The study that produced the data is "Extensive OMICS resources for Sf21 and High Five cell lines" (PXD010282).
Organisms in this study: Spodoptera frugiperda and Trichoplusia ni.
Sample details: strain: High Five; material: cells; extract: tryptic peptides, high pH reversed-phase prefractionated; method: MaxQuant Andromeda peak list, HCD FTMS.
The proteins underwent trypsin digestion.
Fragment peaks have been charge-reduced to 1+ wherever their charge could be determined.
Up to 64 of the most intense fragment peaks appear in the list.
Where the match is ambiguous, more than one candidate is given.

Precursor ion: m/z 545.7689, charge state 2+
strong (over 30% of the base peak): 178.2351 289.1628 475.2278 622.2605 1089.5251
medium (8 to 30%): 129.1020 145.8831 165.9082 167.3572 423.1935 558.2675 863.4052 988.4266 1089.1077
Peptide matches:
#1 LNQIM[Oxidation]ADNR (confidence 0.99)
PTMs: oxidation on M5 | Chemical formula: C43H75N15O16S | Monoisotopic mass: 1089.5237 Da | Share of listed intensity explained: 40% | Measured neutral mass: 1089.523 Da
Ion assignments: 289.1628 -> y2, 423.1935 -> y7-H2O^2+, 475.2278 -> y4, 622.2605 -> y5, 863.4052 -> y7